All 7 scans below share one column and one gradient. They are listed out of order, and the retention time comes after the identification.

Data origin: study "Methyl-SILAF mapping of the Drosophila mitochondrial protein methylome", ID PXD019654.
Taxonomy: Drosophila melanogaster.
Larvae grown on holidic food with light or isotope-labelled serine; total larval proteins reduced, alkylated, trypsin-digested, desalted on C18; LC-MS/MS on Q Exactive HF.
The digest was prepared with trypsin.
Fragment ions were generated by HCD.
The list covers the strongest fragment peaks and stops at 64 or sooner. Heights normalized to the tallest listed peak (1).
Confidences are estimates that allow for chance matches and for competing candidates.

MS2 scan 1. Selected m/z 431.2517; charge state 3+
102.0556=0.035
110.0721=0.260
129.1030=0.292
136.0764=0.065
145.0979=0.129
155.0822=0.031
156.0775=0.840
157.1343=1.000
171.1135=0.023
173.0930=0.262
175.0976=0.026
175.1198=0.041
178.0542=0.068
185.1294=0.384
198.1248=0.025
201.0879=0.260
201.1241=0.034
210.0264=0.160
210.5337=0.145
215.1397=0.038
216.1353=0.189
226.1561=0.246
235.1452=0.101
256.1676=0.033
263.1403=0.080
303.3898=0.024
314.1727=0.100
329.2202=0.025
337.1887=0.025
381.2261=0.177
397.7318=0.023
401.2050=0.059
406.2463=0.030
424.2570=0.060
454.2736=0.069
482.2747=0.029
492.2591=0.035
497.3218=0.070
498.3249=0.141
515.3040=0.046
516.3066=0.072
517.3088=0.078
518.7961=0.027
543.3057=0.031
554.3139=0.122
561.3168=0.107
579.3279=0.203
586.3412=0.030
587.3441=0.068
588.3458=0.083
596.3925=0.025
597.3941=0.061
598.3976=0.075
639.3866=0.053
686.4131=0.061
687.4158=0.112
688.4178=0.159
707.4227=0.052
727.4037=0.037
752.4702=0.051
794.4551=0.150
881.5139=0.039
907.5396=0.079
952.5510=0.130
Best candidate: ALAELSKPTPKH
Estimated confidence: 99%
Lower-ranked matches: none in contention
Identified fragments:
102.0556=0.035 <Imm-E>
110.0721=0.260 <Imm-H>
129.1030=0.292 <?>
136.0764=0.065 <?>
145.0979=0.129 <?>
155.0822=0.031 <?>
156.0775=0.840 <y1>
157.1343=1.000 <a2>
171.1135=0.023 <?>
173.0930=0.262 <AE-28 internal>
175.0976=0.026 <?>
175.1198=0.041 <?>
178.0542=0.068 <?>
185.1294=0.384 <b2>
198.1248=0.025 <SK-18 internal>
201.0879=0.260 <AE internal>
201.1241=0.034 <LS internal>
210.0264=0.160 <?>
210.5337=0.145 <?>
215.1397=0.038 <?>
216.1353=0.189 <SK internal>
226.1561=0.246 <KP internal>
235.1452=0.101 <?>
256.1676=0.033 <b3>
263.1403=0.080 <?>
303.3898=0.024 <?>
314.1727=0.100 <LAE internal>
329.2202=0.025 <LSK internal>
337.1887=0.025 <?>
381.2261=0.177 <y3>
397.7318=0.023 <y7^2+>
401.2050=0.059 <AELS internal>
406.2463=0.030 <?>
424.2570=0.060 <KPTP internal>
454.2736=0.069 <y8^2+>
482.2747=0.029 <y4>
492.2591=0.035 <?>
497.3218=0.070 <?>
498.3249=0.141 <?>
515.3040=0.046 <?>
516.3066=0.072 <?>
517.3088=0.078 <?>
518.7961=0.027 <y9^2+>
543.3057=0.031 <?>
554.3139=0.122 <y10^2+>
561.3168=0.107 <y5-18>
579.3279=0.203 <y5>
586.3412=0.030 <?>
587.3441=0.068 <?>
588.3458=0.083 <?>
596.3925=0.025 <?>
597.3941=0.061 <?>
598.3976=0.075 <?>
639.3866=0.053 <?>
686.4131=0.061 <?>
687.4158=0.112 <?>
688.4178=0.159 <?>
707.4227=0.052 <y6>
727.4037=0.037 <?>
752.4702=0.051 <?>
794.4551=0.150 <y7>
881.5139=0.039 <?>
907.5396=0.079 <y8>
952.5510=0.130 <?>
Retention time: 55.0 min

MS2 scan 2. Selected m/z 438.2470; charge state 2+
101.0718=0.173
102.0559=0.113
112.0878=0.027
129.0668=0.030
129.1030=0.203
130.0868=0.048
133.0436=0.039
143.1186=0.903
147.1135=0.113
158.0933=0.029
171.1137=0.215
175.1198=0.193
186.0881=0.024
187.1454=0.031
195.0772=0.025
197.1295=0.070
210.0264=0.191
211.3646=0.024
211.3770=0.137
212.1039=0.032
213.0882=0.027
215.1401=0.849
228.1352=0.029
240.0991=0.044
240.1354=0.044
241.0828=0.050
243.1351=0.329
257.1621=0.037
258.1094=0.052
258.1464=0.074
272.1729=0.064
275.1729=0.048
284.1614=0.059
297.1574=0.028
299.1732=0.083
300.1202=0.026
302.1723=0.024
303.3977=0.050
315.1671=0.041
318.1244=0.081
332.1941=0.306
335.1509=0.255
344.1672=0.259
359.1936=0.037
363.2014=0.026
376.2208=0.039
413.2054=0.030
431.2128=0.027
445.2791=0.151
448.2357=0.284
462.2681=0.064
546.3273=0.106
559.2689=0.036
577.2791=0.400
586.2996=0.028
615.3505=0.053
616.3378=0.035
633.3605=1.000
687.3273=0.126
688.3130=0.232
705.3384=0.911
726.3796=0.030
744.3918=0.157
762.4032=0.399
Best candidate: LESTIGQK
Estimated confidence: 99%
Lower-ranked matches: none in contention
Identified fragments:
101.0718=0.173 <Imm-Q>
102.0559=0.113 <Imm-E>
112.0878=0.027 <?>
129.0668=0.030 <?>
129.1030=0.203 <y1-18>
130.0868=0.048 <y1-17>
133.0436=0.039 <?>
143.1186=0.903 <?>
147.1135=0.113 <y1>
158.0933=0.029 <?>
171.1137=0.215 <?>
175.1198=0.193 <?>
186.0881=0.024 <?>
187.1454=0.031 <?>
195.0772=0.025 <?>
197.1295=0.070 <?>
210.0264=0.191 <?>
211.3646=0.024 <?>
211.3770=0.137 <?>
212.1039=0.032 <?>
213.0882=0.027 <?>
215.1401=0.849 <a2>
228.1352=0.029 <?>
240.0991=0.044 <?>
240.1354=0.044 <?>
241.0828=0.050 <?>
243.1351=0.329 <b2>
257.1621=0.037 <y2-18>
258.1094=0.052 <?>
258.1464=0.074 <y2-17>
272.1729=0.064 <?>
275.1729=0.048 <y2>
284.1614=0.059 <?>
297.1574=0.028 <?>
299.1732=0.083 <IGQ internal>
300.1202=0.026 <?>
302.1723=0.024 <a3>
303.3977=0.050 <?>
315.1671=0.041 <y3-17>
318.1244=0.081 <?>
332.1941=0.306 <y3>
335.1509=0.255 <?>
344.1672=0.259 <?>
359.1936=0.037 <STIG internal>
363.2014=0.026 <?>
376.2208=0.039 <?>
413.2054=0.030 <b4-18>
431.2128=0.027 <b4>
445.2791=0.151 <y4>
448.2357=0.284 <?>
462.2681=0.064 <?>
546.3273=0.106 <y5>
559.2689=0.036 <?>
577.2791=0.400 <?>
586.2996=0.028 <?>
615.3505=0.053 <y6-18>
616.3378=0.035 <y6-17>
633.3605=1.000 <y6>
687.3273=0.126 <?>
688.3130=0.232 <?>
705.3384=0.911 <?>
726.3796=0.030 <?>
744.3918=0.157 <y7-18>
762.4032=0.399 <y7>
Retention time: 47.1 min

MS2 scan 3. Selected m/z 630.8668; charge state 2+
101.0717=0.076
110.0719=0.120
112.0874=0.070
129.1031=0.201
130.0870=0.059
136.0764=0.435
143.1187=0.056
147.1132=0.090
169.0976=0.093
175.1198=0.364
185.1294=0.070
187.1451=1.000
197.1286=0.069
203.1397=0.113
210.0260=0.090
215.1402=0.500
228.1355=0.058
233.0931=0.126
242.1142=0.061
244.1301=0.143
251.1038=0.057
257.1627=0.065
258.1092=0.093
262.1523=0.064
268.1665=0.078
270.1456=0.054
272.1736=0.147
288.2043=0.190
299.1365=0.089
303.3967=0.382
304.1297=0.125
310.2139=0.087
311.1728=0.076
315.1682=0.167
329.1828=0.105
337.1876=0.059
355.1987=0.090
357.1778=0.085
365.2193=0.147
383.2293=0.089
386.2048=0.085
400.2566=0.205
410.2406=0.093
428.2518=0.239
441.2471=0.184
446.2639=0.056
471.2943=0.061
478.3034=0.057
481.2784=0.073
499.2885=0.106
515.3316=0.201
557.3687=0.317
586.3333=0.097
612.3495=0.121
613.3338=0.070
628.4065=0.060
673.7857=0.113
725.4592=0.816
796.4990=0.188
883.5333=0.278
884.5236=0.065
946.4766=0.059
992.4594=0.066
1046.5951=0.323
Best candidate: TLYSAPAPVITK
Estimated confidence: 99%
Lower-ranked matches: none in contention
Identified fragments:
101.0717=0.076 <?>
110.0719=0.120 <?>
112.0874=0.070 <?>
129.1031=0.201 <y1-18>
130.0870=0.059 <y1-17>
136.0764=0.435 <Imm-Y>
143.1187=0.056 <?>
147.1132=0.090 <y1>
169.0976=0.093 <AP internal>
175.1198=0.364 <?>
185.1294=0.070 <?>
187.1451=1.000 <a2>
197.1286=0.069 <b2-18>
203.1397=0.113 <?>
210.0260=0.090 <?>
215.1402=0.500 <b2>
228.1355=0.058 <?>
233.0931=0.126 <YS-18 internal>
242.1142=0.061 <?>
244.1301=0.143 <?>
251.1038=0.057 <YS internal>
257.1627=0.065 <?>
258.1092=0.093 <?>
262.1523=0.064 <?>
268.1665=0.078 <APV internal>
270.1456=0.054 <?>
272.1736=0.147 <?>
288.2043=0.190 <?>
299.1365=0.089 <?>
303.3967=0.382 <?>
304.1297=0.125 <?>
310.2139=0.087 <PVI internal>
311.1728=0.076 <?>
315.1682=0.167 <?>
329.1828=0.105 <?>
337.1876=0.059 <APAP internal>
355.1987=0.090 <?>
357.1778=0.085 <?>
365.2193=0.147 <PAPV internal>
383.2293=0.089 <?>
386.2048=0.085 <?>
400.2566=0.205 <?>
410.2406=0.093 <?>
428.2518=0.239 <?>
441.2471=0.184 <?>
446.2639=0.056 <?>
471.2943=0.061 <?>
478.3034=0.057 <PAPVI internal>
481.2784=0.073 <?>
499.2885=0.106 <?>
515.3316=0.201 <?>
557.3687=0.317 <y5>
586.3333=0.097 <?>
612.3495=0.121 <?>
613.3338=0.070 <?>
628.4065=0.060 <y6>
673.7857=0.113 <?>
725.4592=0.816 <y7>
796.4990=0.188 <y8>
883.5333=0.278 <y9>
884.5236=0.065 <?>
946.4766=0.059 <?>
992.4594=0.066 <?>
1046.5951=0.323 <y10>
Retention time: 84.2 min

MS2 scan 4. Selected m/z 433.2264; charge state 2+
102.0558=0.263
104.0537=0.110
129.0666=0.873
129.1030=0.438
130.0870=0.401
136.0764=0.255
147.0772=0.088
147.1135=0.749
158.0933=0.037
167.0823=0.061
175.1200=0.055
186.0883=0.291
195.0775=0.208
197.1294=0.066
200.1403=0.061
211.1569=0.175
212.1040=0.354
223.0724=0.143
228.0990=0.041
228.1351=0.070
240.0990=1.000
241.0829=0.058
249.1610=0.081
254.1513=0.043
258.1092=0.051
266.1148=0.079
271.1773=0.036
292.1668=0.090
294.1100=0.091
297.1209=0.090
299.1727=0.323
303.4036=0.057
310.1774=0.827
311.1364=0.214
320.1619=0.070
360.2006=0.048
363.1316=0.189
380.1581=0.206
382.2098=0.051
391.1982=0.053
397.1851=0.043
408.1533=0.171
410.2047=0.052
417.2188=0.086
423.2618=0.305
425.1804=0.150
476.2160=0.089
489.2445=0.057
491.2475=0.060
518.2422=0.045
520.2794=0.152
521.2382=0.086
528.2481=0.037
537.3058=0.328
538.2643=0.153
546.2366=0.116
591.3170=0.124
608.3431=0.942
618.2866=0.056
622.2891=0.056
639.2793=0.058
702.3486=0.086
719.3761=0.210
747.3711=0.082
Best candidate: EQANLYK
Estimated confidence: 99%
Lower-ranked matches: none in contention
Identified fragments:
102.0558=0.263 <a1>
104.0537=0.110 <?>
129.0666=0.873 <?>
129.1030=0.438 <y1-18>
130.0870=0.401 <y1-17>
136.0764=0.255 <Imm-Y>
147.0772=0.088 <?>
147.1135=0.749 <y1>
158.0933=0.037 <AN-28 internal>
167.0823=0.061 <?>
175.1200=0.055 <?>
186.0883=0.291 <AN internal>
195.0775=0.208 <?>
197.1294=0.066 <?>
200.1403=0.061 <NL-28 internal>
211.1569=0.175 <?>
212.1040=0.354 <?>
223.0724=0.143 <?>
228.0990=0.041 <?>
228.1351=0.070 <NL internal>
240.0990=1.000 <b2-18>
241.0829=0.058 <b2-17>
249.1610=0.081 <?>
254.1513=0.043 <?>
258.1092=0.051 <b2>
266.1148=0.079 <?>
271.1773=0.036 <?>
292.1668=0.090 <y2-18>
294.1100=0.091 <?>
297.1209=0.090 <?>
299.1727=0.323 <ANL internal>
303.4036=0.057 <?>
310.1774=0.827 <y2>
311.1364=0.214 <b3-18>
320.1619=0.070 <?>
360.2006=0.048 <?>
363.1316=0.189 <?>
380.1581=0.206 <?>
382.2098=0.051 <?>
391.1982=0.053 <NLY internal>
397.1851=0.043 <?>
408.1533=0.171 <?>
410.2047=0.052 <?>
417.2188=0.086 <?>
423.2618=0.305 <y3>
425.1804=0.150 <b4-18>
476.2160=0.089 <?>
489.2445=0.057 <?>
491.2475=0.060 <?>
518.2422=0.045 <?>
520.2794=0.152 <y4-17>
521.2382=0.086 <?>
528.2481=0.037 <?>
537.3058=0.328 <y4>
538.2643=0.153 <b5-18>
546.2366=0.116 <?>
591.3170=0.124 <y5-17>
608.3431=0.942 <y5>
618.2866=0.056 <?>
622.2891=0.056 <?>
639.2793=0.058 <?>
702.3486=0.086 <?>
719.3761=0.210 <y6-17>
747.3711=0.082 <?>
Probably co-isolated: RMEEMEENAR [z=3] - y1 175.1200, y3 360.2006, y4 489.2445, b4 546.2366, y5 618.2866
Retention time: 48.3 min

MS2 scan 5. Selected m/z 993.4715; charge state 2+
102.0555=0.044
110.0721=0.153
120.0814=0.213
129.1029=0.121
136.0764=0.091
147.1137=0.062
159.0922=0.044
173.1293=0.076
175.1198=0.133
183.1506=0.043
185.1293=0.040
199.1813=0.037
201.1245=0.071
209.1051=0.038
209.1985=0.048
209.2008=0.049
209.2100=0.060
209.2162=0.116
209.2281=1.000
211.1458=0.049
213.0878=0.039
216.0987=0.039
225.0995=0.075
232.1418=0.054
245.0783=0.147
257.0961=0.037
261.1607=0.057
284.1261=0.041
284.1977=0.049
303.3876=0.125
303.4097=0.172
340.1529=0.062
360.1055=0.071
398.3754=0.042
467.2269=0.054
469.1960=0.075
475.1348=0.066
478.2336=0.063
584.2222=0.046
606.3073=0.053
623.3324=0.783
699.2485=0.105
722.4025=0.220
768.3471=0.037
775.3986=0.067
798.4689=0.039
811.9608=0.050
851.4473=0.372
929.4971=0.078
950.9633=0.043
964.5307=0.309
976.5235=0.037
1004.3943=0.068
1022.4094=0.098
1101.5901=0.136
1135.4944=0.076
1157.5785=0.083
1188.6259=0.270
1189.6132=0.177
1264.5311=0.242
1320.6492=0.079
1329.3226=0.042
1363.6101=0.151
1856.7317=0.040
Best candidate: (pyro)-QLDEDDVSHIEVPFFGR
Estimated confidence: 99%
Lower-ranked matches: none in contention
Identified fragments:
102.0555=0.044 <Imm-E>
110.0721=0.153 <Imm-H>
120.0814=0.213 <Imm-F>
129.1029=0.121 <?>
136.0764=0.091 <?>
147.1137=0.062 <?>
159.0922=0.044 <?>
173.1293=0.076 <?>
175.1198=0.133 <y1>
183.1506=0.043 <?>
185.1293=0.040 <?>
199.1813=0.037 <?>
201.1245=0.071 <?>
209.1051=0.038 <?>
209.1985=0.048 <?>
209.2008=0.049 <?>
209.2100=0.060 <?>
209.2162=0.116 <?>
209.2281=1.000 <?>
211.1458=0.049 <?>
213.0878=0.039 <?>
216.0987=0.039 <?>
225.0995=0.075 <SH internal>
232.1418=0.054 <y2>
245.0783=0.147 <DE internal>
257.0961=0.037 <?>
261.1607=0.057 <?>
284.1261=0.041 <?>
284.1977=0.049 <?>
303.3876=0.125 <?>
303.4097=0.172 <?>
340.1529=0.062 <b3>
360.1055=0.071 <DED internal>
398.3754=0.042 <?>
467.2269=0.054 <SHIE internal>
469.1960=0.075 <b4>
475.1348=0.066 <DEDD internal>
478.2336=0.063 <?>
584.2222=0.046 <b5>
606.3073=0.053 <y5-17>
623.3324=0.783 <y5>
699.2485=0.105 <b6>
722.4025=0.220 <y6>
768.3471=0.037 <?>
775.3986=0.067 <?>
798.4689=0.039 <?>
811.9608=0.050 <?>
851.4473=0.372 <y7>
929.4971=0.078 <?>
950.9633=0.043 <?>
964.5307=0.309 <y8>
976.5235=0.037 <?>
1004.3943=0.068 <b9-18>
1022.4094=0.098 <b9>
1101.5901=0.136 <y9>
1135.4944=0.076 <b10>
1157.5785=0.083 <?>
1188.6259=0.270 <y10>
1189.6132=0.177 <?>
1264.5311=0.242 <b11>
1320.6492=0.079 <?>
1329.3226=0.042 <?>
1363.6101=0.151 <b12>
1856.7317=0.040 <?>
Retention time: 136.5 min

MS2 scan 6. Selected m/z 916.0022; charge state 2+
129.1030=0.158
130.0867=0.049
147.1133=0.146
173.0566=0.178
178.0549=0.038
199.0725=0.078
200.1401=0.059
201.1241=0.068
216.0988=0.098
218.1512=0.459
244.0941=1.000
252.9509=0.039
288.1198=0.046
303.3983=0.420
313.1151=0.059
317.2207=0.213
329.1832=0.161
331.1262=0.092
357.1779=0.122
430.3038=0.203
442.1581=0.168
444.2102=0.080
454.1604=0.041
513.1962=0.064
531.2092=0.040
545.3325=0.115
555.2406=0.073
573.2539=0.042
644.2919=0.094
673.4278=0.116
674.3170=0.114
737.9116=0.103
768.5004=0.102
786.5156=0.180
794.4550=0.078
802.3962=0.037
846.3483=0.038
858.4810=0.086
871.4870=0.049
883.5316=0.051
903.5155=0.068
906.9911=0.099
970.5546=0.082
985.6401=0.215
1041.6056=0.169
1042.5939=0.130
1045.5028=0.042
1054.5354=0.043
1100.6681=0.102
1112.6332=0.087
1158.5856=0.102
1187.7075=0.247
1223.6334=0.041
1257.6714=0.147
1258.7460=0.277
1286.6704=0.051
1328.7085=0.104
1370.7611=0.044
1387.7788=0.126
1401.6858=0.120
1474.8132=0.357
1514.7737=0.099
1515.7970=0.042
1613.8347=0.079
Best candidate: DGAISEASDAKLKDIVAK
Estimated confidence: 99%
Lower-ranked matches: none in contention
Identified fragments:
129.1030=0.158 <y1-18>
130.0867=0.049 <y1-17>
147.1133=0.146 <y1>
173.0566=0.178 <b2>
178.0549=0.038 <?>
199.0725=0.078 <?>
200.1401=0.059 <y2-18>
201.1241=0.068 <y2-17>
216.0988=0.098 <a3>
218.1512=0.459 <y2>
244.0941=1.000 <b3>
252.9509=0.039 <?>
288.1198=0.046 <SEA internal>
303.3983=0.420 <?>
313.1151=0.059 <?>
317.2207=0.213 <y3>
329.1832=0.161 <a4>
331.1262=0.092 <?>
357.1779=0.122 <b4>
430.3038=0.203 <y4>
442.1581=0.168 <?>
444.2102=0.080 <b5>
454.1604=0.041 <?>
513.1962=0.064 <?>
531.2092=0.040 <?>
545.3325=0.115 <y5>
555.2406=0.073 <b6-18>
573.2539=0.042 <b6>
644.2919=0.094 <b7>
673.4278=0.116 <y6>
674.3170=0.114 <?>
737.9116=0.103 <y14^2+>
768.5004=0.102 <y7-18>
786.5156=0.180 <y7>
794.4550=0.078 <y15^2+>
802.3962=0.037 <?>
846.3483=0.038 <b9>
858.4810=0.086 <y17^2+>
871.4870=0.049 <?>
883.5316=0.051 <?>
903.5155=0.068 <?>
906.9911=0.099 <parent-18^2+>
970.5546=0.082 <?>
985.6401=0.215 <y9>
1041.6056=0.169 <?>
1042.5939=0.130 <?>
1045.5028=0.042 <?>
1054.5354=0.043 <?>
1100.6681=0.102 <y10>
1112.6332=0.087 <?>
1158.5856=0.102 <b12>
1187.7075=0.247 <y11>
1223.6334=0.041 <?>
1257.6714=0.147 <?>
1258.7460=0.277 <y12>
1286.6704=0.051 <b13>
1328.7085=0.104 <?>
1370.7611=0.044 <y13-17>
1387.7788=0.126 <y13>
1401.6858=0.120 <b14>
1474.8132=0.357 <y14>
1514.7737=0.099 <b15>
1515.7970=0.042 <?>
1613.8347=0.079 <b16>
Retention time: 85.7 min

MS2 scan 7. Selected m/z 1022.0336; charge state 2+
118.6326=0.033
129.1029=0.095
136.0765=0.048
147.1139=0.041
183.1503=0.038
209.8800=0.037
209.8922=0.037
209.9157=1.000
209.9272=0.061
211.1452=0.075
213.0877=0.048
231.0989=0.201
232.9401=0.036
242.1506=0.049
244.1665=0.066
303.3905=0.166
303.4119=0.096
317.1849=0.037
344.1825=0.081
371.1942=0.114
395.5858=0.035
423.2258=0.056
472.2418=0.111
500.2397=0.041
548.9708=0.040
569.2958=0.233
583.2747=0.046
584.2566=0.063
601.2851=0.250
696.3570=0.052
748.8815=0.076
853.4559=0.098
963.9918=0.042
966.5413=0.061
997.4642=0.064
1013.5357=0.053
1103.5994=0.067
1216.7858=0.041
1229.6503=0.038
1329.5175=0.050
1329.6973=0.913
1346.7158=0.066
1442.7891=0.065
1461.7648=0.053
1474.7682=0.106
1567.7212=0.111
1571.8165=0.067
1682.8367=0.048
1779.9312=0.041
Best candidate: TELQEIPEHLRQPPEQV
Estimated confidence: 99%
Lower-ranked matches: none in contention
Identified fragments:
118.6326=0.033 <?>
129.1029=0.095 <?>
136.0765=0.048 <?>
147.1139=0.041 <?>
183.1503=0.038 <IP-28 internal>
209.8800=0.037 <?>
209.8922=0.037 <?>
209.9157=1.000 <?>
209.9272=0.061 <?>
211.1452=0.075 <IP internal>
213.0877=0.048 <b2-18>
231.0989=0.201 <b2>
232.9401=0.036 <?>
242.1506=0.049 <LQ internal>
244.1665=0.066 <?>
303.3905=0.166 <?>
303.4119=0.096 <?>
317.1849=0.037 <?>
344.1825=0.081 <b3>
371.1942=0.114 <ELQ internal>
395.5858=0.035 <?>
423.2258=0.056 <?>
472.2418=0.111 <b4>
500.2397=0.041 <ELQE internal>
548.9708=0.040 <?>
569.2958=0.233 <y5>
583.2747=0.046 <b5-18>
584.2566=0.063 <b5-17>
601.2851=0.250 <b5>
696.3570=0.052 <b6-18>
748.8815=0.076 <?>
853.4559=0.098 <y7>
963.9918=0.042 <?>
966.5413=0.061 <y8>
997.4642=0.064 <?>
1013.5357=0.053 <?>
1103.5994=0.067 <y9>
1216.7858=0.041 <?>
1229.6503=0.038 <?>
1329.5175=0.050 <?>
1329.6973=0.913 <y11>
1346.7158=0.066 <b11>
1442.7891=0.065 <y12>
1461.7648=0.053 <?>
1474.7682=0.106 <b12>
1567.7212=0.111 <?>
1571.8165=0.067 <b13>
1682.8367=0.048 <?>
1779.9312=0.041 <?>
Retention time: 97.6 min